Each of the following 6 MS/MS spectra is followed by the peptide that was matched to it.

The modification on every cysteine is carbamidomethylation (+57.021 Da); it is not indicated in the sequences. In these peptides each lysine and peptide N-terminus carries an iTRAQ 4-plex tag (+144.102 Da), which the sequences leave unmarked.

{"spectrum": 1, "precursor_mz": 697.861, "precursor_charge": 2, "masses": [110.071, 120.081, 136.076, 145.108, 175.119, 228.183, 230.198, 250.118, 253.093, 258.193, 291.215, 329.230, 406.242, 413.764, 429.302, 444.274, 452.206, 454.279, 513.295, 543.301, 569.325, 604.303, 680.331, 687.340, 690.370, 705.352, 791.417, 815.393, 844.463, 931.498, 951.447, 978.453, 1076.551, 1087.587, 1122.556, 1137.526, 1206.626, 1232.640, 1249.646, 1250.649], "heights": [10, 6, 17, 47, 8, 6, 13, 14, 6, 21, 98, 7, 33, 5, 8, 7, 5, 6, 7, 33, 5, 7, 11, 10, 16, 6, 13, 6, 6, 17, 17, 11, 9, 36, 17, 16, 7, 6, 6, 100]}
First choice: LWCTFHDK (almost certain)
Monoisotopic mass: 1393.7056 Da; Share of listed intensity explained: 53%; Bond coverage: 7 of 7; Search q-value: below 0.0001
Peaks accounted for: {"y1": 291.215, "y2": 406.242, "y3": 543.301, "y4": 690.370, "y5": 791.417, "y6": 951.447, "y7": 1137.526, "b1": 258.193, "b2": 444.274, "b3": 604.303, "b4": 705.352, "b4-H2O": 687.340, "a1": 230.198, "internal HD": 253.093, "imm H": 110.071, "imm F": 120.081, "whole tag": 145.108}

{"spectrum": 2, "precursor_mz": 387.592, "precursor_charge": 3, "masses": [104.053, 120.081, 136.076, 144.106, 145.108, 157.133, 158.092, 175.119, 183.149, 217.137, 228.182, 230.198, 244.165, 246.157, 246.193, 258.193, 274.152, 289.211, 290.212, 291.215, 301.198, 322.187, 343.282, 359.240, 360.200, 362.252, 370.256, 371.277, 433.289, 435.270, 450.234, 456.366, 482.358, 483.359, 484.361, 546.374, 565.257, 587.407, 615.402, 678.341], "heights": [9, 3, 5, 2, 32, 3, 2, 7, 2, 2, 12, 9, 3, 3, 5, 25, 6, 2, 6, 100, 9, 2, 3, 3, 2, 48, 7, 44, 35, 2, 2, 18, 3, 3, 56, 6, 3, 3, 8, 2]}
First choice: LLLMLAAK (almost certain)
Monoisotopic mass: 1159.7606 Da; Share of listed intensity explained: 80%; Bond coverage: 7 of 7; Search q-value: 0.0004
Peaks accounted for: {"y1": 291.215, "y2": 362.252, "y3": 433.289, "y4": 546.374, "b1": 258.193, "b2": 371.277, "b3": 484.361, "b4": 615.402, "a1": 230.198, "a2": 343.282, "a3": 456.366, "a4": 587.407, "imm M": 104.053, "whole tag": 145.108}

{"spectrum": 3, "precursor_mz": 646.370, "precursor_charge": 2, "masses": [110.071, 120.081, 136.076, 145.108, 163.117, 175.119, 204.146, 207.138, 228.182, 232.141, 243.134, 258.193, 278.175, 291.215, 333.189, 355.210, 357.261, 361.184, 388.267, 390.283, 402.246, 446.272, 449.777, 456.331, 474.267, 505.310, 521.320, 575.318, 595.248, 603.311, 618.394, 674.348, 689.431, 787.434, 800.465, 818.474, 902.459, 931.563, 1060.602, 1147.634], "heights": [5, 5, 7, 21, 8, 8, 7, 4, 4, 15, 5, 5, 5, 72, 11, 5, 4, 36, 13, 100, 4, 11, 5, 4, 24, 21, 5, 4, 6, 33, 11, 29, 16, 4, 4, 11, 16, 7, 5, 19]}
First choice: SELEAIDVK (almost certain)
Monoisotopic mass: 1290.7275 Da; Share of listed intensity explained: 80%; Bond coverage: 8 of 8; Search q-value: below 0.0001
Peaks accounted for: {"y1": 291.215, "y2": 390.283, "y3": 505.310, "y4": 618.394, "y5": 689.431, "y6": 818.474, "y7": 931.563, "y8": 1060.602, "b1": 232.141, "b2": 361.184, "b3": 474.267, "b4": 603.311, "b5": 674.348, "b6": 787.434, "b7": 902.459, "y6-H2O": 800.465, "a1": 204.146, "a2": 333.189, "a3": 446.272, "a4": 575.318, "internal EL": 243.134, "whole tag": 145.108}

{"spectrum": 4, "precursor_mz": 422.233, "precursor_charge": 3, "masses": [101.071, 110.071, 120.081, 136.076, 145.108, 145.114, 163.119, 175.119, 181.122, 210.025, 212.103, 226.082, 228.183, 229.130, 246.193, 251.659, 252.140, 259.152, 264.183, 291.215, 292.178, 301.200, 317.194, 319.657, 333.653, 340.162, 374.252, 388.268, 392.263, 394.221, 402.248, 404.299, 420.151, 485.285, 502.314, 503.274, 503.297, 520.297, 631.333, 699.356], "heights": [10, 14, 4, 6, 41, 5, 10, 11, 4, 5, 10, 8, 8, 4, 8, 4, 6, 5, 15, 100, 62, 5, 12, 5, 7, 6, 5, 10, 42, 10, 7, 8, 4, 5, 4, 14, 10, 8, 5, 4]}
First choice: FPNQNQTK (almost certain)
Monoisotopic mass: 1263.6815 Da; Share of listed intensity explained: 65%; Bond coverage: 5 of 7; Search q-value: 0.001
Peaks accounted for: {"y1": 291.215, "y2": 392.263, "b1": 292.178, "b3": 503.274, "b4": 631.333, "y2-H2O": 374.252, "y3-H2O": 502.314, "y3-NH3": 503.297, "y3-H2O^2+": 251.659, "a1": 264.183, "internal PN": 212.103, "internal PNQ": 340.162, "imm Q": 101.071, "imm F": 120.081, "whole tag": 145.108}

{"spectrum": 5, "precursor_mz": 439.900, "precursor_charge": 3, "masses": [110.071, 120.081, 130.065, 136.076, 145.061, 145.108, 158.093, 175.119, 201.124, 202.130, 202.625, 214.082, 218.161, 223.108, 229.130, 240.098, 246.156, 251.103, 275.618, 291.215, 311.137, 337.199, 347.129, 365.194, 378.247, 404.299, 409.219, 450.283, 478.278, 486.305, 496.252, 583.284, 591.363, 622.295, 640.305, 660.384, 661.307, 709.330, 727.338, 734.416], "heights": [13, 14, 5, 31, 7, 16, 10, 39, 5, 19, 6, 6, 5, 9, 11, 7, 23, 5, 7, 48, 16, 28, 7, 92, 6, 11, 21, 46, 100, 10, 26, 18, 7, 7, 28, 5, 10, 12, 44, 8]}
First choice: GYLISGSSYAR (almost certain)
Monoisotopic mass: 1316.6847 Da; Share of listed intensity explained: 77%; Bond coverage: 10 of 10; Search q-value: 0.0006
Peaks accounted for: {"y1": 175.119, "y2": 246.156, "y3": 409.219, "y4": 496.252, "y5": 583.284, "y6": 640.305, "y7": 727.338, "b1": 202.130, "b2": 365.194, "b3": 478.278, "b4": 591.363, "y1-NH3": 158.093, "y2-NH3": 229.130, "y6-H2O": 622.295, "y7-H2O": 709.330, "b5-H2O": 660.384, "a2": 337.199, "a3": 450.283, "internal SG": 145.061, "internal IS": 201.124, "internal SY-CO": 223.108, "internal SY": 251.103, "imm Y": 136.076, "whole tag": 145.108}

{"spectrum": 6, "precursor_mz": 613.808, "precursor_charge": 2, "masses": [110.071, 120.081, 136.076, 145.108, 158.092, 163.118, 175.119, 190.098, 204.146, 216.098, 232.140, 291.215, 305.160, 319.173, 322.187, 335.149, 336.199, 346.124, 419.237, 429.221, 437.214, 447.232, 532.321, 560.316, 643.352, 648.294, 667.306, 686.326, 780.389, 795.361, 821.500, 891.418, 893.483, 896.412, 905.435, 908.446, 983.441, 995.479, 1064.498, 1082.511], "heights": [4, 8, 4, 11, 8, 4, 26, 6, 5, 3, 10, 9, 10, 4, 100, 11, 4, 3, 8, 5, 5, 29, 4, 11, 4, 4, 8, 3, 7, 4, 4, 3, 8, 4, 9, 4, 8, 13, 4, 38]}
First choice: SSQITEDFR (almost certain)
Monoisotopic mass: 1225.6061 Da; Share of listed intensity explained: 71%; Bond coverage: 7 of 8; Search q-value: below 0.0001
Peaks accounted for: {"y1": 175.119, "y2": 322.187, "y3": 437.214, "y5": 667.306, "y6": 780.389, "y7": 908.446, "y8": 995.479, "b1": 232.140, "b2": 319.173, "b3": 447.232, "b4": 560.316, "b7": 905.435, "y1-NH3": 158.092, "y2-NH3": 305.160, "y7-NH3": 891.418, "b3-H2O": 429.221, "b5-H2O": 643.352, "a1": 204.146, "a3": 419.237, "a4": 532.321, "internal SQ": 216.098, "internal TED": 346.124, "imm F": 120.081, "whole tag": 145.108}

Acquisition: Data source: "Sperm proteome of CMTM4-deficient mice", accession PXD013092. Taxonomy: Mus musculus. Experimental condition: material: sperm; itraq mix: Cmtm4 knockout and wild type. Proteins were proteolysed with trypsin. Spectrometer: Q Exactive.